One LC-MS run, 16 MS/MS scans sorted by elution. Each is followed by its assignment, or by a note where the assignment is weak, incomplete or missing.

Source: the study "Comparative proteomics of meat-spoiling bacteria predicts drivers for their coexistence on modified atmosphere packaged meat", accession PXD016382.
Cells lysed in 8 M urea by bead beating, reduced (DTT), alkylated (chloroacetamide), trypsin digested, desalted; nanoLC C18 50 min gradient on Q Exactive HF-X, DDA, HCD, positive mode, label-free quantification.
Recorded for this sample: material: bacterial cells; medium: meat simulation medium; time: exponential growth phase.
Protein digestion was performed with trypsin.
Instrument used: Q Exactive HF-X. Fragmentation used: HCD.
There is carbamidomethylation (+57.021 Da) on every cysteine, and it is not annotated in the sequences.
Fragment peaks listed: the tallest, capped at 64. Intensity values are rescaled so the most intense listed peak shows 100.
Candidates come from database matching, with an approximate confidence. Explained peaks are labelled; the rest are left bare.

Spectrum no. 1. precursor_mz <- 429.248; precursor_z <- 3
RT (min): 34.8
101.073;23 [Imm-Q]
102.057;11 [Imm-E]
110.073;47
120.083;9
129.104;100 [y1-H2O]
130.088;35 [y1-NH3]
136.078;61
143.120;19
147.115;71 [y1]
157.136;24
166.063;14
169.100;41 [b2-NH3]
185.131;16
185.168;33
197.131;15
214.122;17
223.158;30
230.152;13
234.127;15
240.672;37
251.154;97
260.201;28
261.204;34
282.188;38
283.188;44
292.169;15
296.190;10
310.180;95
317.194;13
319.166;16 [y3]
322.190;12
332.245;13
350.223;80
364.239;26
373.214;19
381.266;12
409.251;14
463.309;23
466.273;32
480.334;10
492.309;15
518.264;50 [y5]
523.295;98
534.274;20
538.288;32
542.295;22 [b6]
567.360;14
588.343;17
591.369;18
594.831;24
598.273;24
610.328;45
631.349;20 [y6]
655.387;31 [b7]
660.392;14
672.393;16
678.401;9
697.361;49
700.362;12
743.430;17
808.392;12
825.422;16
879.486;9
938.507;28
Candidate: KGEAVGLIAQGDK 0.90
PTMs: none | Molecular formula: C55H96N16O19 | Cleavages seen: 5 of 12
Another precursor seems to contribute: VLHIQSSGGVYK [z=3] - y2 310.180, b3 350.223, y3 409.251, b4 463.309, y4 466.273, y5 523.295, b5 591.369, y6 610.328, b6 678.401, y7 697.361, y8 825.422, b9 879.486, y9 938.507

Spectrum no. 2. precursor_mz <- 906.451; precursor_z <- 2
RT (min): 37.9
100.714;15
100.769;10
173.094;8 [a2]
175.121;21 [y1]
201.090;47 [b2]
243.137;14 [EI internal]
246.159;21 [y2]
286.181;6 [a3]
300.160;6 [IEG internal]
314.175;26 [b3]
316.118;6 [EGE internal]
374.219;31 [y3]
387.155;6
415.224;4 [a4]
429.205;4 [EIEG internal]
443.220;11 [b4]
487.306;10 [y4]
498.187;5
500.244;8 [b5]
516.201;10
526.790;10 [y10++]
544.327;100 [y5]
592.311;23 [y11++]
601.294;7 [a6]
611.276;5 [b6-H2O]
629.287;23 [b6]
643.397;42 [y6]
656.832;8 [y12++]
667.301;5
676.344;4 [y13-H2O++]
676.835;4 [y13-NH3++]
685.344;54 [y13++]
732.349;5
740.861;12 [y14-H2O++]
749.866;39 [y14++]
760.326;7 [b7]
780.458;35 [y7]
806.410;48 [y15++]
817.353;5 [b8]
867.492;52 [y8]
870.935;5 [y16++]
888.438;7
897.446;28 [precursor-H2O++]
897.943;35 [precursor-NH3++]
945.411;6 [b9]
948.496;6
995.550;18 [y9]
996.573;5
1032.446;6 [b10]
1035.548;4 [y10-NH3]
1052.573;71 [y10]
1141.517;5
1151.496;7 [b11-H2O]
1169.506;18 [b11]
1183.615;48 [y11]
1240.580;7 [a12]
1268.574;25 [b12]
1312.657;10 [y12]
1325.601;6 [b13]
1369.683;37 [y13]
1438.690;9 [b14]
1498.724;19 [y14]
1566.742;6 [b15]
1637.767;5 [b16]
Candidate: AEIEGEMGQSHVGLQAR 0.99
PTMs: none | Molecular formula: C74H122N24O27S | Cleavages seen: 16 of 16

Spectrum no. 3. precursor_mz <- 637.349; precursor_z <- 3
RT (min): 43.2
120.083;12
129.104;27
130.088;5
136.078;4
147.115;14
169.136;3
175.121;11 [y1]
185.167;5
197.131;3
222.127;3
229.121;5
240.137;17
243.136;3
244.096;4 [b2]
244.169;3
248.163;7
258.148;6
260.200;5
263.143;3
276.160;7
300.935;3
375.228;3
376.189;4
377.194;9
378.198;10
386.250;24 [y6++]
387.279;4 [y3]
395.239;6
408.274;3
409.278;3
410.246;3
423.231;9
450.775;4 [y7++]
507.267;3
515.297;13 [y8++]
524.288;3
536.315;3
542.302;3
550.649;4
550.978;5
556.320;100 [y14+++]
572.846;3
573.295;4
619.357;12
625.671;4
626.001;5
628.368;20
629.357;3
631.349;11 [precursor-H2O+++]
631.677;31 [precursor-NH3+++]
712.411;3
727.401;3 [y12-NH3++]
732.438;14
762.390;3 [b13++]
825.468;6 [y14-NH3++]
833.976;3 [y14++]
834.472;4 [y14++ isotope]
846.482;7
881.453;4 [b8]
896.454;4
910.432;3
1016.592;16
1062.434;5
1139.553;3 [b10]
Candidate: QDPVIGRDEEIRDVIR 0.90
PTMs: none | Molecular formula: C80H136N26O28 | Cleavages seen: 6 of 15
Another precursor seems to contribute: EKGLNPVIFEK [z=2] - y1 147.115, b2 258.148, y2 276.160, y3 423.231, y4 536.315, b5 542.302, y6 732.438, y7 846.482, y9 1016.592

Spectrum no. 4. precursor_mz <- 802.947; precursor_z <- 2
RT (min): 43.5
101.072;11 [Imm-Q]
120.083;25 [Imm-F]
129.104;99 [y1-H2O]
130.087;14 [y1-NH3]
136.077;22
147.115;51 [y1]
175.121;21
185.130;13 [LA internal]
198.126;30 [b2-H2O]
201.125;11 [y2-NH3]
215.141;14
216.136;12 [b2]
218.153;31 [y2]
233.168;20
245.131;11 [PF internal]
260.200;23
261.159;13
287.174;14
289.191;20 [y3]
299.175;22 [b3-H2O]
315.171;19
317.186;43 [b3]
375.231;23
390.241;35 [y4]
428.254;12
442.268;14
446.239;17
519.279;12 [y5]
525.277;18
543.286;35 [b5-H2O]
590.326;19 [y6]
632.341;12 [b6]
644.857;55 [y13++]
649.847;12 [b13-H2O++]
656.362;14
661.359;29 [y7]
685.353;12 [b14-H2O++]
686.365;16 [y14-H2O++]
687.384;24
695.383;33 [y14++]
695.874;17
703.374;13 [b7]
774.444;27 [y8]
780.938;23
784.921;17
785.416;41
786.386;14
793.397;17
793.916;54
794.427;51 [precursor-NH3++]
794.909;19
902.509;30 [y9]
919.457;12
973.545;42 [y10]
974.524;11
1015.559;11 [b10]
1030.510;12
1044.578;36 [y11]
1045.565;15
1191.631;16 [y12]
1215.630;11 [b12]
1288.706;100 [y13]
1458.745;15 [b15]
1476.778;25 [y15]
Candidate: KSTPFAAQLAAETAAK 0.99
PTMs: none | Molecular formula: C71H117N19O23 | Cleavages seen: 15 of 15

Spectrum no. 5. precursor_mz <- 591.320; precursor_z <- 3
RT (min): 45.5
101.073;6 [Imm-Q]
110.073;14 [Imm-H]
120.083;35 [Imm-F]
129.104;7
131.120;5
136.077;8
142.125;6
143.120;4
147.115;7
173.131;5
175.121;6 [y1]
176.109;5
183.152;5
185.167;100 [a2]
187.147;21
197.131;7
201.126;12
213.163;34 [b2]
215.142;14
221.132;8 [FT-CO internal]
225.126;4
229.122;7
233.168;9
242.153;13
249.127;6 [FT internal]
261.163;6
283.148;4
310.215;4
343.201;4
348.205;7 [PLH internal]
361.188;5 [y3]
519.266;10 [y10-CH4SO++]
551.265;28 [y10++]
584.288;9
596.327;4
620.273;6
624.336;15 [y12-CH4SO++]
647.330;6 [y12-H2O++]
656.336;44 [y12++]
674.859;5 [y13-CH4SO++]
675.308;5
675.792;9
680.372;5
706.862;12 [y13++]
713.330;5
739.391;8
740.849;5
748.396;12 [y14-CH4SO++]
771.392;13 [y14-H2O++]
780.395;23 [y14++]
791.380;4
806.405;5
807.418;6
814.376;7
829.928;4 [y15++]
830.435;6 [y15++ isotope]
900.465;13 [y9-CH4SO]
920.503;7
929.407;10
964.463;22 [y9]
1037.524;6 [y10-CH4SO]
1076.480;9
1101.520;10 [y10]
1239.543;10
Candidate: LVFTPLHGTGQM(ox)LGER 0.99
PTMs: oxidation on M12 | Molecular formula: C78H126N22O23S | Cleavages seen: 8 of 15

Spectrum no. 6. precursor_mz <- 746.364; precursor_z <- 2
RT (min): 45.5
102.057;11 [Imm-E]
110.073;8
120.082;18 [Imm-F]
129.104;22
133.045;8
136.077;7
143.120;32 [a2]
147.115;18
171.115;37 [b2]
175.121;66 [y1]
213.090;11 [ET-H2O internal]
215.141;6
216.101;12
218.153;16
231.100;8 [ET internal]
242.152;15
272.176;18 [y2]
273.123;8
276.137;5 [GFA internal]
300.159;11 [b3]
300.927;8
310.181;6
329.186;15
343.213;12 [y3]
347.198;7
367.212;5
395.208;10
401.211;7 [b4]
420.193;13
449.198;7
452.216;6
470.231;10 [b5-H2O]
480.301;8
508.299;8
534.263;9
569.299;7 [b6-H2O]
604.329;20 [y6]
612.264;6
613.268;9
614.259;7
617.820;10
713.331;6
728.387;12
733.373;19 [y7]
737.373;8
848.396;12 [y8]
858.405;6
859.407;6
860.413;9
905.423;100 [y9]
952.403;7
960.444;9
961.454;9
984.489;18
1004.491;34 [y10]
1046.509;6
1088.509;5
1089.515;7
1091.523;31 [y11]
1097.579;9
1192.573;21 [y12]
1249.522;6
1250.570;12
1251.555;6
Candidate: GLETSVGDEGGFAPR 0.90
PTMs: none | Molecular formula: C63H98N18O24 | Cleavages seen: 11 of 14

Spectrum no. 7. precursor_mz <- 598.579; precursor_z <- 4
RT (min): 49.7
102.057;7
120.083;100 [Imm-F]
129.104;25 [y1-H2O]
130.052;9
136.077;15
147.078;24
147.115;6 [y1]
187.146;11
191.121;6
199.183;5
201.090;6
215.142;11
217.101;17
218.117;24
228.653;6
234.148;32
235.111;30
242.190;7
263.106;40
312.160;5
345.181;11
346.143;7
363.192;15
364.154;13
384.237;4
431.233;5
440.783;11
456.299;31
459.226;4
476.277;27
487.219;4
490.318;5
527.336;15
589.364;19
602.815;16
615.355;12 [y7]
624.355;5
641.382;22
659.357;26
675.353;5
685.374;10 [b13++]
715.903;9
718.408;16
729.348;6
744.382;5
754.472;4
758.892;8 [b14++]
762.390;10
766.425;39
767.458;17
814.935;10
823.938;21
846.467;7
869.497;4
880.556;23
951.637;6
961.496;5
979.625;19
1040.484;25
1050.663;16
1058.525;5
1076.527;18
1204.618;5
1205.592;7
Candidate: SGLKDPNRPIGSFM(ox)FLGPTGVGK 0.60

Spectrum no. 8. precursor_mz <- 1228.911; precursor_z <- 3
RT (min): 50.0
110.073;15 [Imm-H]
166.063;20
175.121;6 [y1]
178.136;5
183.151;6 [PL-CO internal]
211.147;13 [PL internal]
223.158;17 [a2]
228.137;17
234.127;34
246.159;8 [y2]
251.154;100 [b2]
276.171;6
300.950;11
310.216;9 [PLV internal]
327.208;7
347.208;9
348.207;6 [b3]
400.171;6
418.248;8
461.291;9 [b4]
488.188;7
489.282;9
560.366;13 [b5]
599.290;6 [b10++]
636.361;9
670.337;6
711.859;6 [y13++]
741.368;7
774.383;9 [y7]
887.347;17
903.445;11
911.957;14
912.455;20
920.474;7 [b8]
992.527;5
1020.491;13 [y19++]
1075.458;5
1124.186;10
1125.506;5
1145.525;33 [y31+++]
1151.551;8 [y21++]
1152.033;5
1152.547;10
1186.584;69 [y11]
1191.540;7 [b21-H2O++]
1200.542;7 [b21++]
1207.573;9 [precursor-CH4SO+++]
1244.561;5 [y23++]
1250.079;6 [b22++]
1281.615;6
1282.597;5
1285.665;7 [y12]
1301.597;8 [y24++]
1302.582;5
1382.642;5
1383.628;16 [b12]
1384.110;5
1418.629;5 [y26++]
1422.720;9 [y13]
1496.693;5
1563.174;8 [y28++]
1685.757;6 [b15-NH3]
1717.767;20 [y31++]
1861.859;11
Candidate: LHPLVCEAYNADFDGDQM(ox)AVHVPLSDEAQAEAR 0.99
PTMs: oxidation on M18 | Molecular formula: C157H238N44O55S2 | Cleavages seen: 16 of 32

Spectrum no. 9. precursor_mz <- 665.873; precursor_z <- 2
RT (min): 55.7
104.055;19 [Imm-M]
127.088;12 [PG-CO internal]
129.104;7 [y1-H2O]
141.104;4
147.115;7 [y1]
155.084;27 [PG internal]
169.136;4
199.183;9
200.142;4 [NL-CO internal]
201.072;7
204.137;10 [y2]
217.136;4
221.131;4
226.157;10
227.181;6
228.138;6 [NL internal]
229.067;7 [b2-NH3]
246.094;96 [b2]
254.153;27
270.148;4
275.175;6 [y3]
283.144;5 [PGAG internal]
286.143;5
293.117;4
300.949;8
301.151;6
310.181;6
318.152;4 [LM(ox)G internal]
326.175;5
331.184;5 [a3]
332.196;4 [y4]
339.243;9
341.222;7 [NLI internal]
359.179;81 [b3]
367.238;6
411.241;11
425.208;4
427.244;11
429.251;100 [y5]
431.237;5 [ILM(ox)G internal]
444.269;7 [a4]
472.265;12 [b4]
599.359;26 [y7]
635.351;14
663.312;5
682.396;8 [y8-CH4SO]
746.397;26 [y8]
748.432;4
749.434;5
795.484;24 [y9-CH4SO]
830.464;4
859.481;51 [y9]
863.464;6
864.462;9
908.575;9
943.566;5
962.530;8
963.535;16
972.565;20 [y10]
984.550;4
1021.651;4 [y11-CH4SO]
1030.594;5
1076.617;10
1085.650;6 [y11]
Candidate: MNLILM(ox)GLPGAGK 0.99
PTMs: oxidation on M6 | Molecular formula: C58H103N15O16S2 | Cleavages seen: 10 of 12

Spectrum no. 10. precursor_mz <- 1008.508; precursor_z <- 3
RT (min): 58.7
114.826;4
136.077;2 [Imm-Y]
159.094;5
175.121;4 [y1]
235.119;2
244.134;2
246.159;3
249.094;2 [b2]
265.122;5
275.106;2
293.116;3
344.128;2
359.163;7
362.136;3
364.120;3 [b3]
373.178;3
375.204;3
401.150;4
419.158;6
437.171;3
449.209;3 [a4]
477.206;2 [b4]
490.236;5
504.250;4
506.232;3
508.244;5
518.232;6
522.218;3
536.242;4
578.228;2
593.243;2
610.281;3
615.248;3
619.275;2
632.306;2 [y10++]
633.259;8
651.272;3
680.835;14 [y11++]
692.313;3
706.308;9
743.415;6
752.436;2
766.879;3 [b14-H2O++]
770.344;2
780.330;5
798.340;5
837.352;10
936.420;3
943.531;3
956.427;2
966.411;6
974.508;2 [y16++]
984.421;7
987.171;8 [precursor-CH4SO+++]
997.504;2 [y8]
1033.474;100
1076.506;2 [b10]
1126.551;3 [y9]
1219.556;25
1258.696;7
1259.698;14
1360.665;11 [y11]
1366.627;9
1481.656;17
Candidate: TM(ox)DIGGDKELPYLTLPHEMNPFLGYR 0.90
PTMs: oxidation on M2 | Molecular formula: C136H207N33O41S2 | Cleavages seen: 9 of 25
Another precursor seems to contribute: EYSGVDFWPVMSDEEAR [z=2] - y2 246.159, b2 293.116, y3 375.204, b4 437.171, y4 504.250, b5 536.242, y5 619.275, b6 651.272, y6 706.308, b7 798.340, y7 837.352, y8 936.420, b8 984.421, y9 1033.474, y10 1219.556, y11 1366.627, y12 1481.656

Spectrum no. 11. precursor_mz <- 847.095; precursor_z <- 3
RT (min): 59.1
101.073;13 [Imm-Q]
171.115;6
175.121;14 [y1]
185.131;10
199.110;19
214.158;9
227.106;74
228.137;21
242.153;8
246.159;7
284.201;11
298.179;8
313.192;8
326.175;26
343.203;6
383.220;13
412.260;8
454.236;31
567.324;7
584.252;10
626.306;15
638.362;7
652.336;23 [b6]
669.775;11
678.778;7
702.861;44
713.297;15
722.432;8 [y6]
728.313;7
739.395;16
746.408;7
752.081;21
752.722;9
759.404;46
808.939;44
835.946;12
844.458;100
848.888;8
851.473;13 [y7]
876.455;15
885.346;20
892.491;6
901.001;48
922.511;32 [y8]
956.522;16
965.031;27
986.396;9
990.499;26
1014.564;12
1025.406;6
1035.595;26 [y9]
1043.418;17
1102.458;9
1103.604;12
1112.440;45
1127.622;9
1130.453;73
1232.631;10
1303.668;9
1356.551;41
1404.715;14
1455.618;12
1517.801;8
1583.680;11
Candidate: MVHNGIEYGDM(ox)QLIAESYALLR 0.85
PTMs: oxidation on M11 | Molecular formula: C111H175N29O35S2 | Cleavages seen: 6 of 21

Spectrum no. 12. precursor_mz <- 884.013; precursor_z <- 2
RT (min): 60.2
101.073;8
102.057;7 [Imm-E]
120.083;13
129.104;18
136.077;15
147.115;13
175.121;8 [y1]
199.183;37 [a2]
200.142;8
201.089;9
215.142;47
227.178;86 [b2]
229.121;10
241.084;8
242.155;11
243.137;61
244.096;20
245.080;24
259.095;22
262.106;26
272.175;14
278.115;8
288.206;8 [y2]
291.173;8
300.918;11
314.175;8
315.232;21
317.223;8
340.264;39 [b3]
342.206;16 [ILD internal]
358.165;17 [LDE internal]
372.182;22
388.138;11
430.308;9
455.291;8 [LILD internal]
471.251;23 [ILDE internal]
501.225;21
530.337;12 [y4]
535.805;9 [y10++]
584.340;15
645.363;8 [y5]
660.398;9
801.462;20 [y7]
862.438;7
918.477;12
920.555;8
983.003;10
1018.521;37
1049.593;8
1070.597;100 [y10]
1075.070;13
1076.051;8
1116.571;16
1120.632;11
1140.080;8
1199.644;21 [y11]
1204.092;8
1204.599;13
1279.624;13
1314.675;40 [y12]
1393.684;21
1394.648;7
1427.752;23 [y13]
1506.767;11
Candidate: LLILDEPTAGVDIELR 0.99
PTMs: none | Molecular formula: C79H135N19O26 | Cleavages seen: 10 of 15

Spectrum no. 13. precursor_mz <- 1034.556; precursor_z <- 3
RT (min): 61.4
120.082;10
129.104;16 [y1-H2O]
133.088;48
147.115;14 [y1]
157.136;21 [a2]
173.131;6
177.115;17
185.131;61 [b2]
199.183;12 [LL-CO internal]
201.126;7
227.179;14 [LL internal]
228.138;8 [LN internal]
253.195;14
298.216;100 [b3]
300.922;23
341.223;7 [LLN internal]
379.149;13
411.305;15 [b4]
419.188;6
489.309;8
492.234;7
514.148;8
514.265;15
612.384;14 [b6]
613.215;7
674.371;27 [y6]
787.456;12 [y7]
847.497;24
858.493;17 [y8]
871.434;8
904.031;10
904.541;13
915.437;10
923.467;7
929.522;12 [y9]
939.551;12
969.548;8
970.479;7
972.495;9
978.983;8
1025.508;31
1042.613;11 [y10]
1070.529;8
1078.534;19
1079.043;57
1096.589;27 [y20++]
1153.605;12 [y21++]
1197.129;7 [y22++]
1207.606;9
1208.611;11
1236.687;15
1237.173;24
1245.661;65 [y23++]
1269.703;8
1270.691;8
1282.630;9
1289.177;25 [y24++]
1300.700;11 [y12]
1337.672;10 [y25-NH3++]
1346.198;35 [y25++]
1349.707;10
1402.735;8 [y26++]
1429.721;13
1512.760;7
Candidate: ALLLNSPSNPTGMIYTKEELAAIGNWAVK 0.90
PTMs: none | Molecular formula: C140H225N35O42S | Cleavages seen: 15 of 28

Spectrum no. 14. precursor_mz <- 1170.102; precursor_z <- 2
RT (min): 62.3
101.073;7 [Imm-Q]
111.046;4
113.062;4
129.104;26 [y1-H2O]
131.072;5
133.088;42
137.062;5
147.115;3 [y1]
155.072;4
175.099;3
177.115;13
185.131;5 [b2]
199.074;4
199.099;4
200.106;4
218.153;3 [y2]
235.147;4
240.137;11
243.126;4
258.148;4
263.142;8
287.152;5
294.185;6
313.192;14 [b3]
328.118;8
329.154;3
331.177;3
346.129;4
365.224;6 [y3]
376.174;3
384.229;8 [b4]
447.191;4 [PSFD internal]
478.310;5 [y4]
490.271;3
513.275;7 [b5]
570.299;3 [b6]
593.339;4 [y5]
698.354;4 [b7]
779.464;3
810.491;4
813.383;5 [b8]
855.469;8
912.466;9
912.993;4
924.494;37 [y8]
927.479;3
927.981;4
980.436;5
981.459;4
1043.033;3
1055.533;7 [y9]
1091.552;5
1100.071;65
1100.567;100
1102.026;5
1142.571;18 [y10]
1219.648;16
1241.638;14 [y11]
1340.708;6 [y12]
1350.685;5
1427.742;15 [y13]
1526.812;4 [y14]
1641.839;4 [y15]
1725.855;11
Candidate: ALQAEGQDVSVVSMPSFDLFAK 0.99
PTMs: none | Molecular formula: C104H163N25O34S | Cleavages seen: 18 of 21

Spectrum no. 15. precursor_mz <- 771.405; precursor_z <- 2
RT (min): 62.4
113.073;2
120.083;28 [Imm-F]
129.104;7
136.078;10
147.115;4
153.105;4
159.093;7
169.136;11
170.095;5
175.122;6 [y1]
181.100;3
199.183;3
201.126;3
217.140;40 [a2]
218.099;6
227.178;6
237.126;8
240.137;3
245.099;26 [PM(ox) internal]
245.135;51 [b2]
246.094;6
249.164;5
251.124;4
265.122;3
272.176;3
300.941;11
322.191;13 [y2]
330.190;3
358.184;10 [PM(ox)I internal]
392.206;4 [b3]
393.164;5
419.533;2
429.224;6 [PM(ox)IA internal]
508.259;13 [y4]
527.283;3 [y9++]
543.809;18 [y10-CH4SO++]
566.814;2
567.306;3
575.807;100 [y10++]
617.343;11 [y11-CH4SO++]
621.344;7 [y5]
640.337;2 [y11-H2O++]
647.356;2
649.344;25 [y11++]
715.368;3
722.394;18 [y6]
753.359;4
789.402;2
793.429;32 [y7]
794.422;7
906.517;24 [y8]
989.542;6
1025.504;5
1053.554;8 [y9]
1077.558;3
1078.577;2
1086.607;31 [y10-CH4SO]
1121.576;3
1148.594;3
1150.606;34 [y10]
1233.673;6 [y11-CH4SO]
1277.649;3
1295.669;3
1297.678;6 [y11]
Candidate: IMFPM(ox)IATLGEFR 0.99
PTMs: oxidation on M5 | Molecular formula: C71H112N16O18S2 | Cleavages seen: 10 of 12

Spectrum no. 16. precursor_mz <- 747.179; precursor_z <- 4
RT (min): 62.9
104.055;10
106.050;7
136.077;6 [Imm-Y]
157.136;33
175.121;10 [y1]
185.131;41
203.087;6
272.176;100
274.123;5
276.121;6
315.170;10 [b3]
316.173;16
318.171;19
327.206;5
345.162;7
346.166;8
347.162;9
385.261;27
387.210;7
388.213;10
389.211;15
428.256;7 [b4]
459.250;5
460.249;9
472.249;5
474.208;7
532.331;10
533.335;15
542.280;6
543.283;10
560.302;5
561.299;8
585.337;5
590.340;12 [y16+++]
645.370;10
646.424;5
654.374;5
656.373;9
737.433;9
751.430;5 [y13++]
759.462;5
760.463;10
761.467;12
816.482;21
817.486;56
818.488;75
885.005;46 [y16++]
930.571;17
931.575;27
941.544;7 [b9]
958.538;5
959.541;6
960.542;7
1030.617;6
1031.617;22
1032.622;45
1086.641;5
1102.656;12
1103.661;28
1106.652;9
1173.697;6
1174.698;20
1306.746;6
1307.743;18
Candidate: LSNLLEVTAYIPGIGHNLQEHSVVLIR 0.60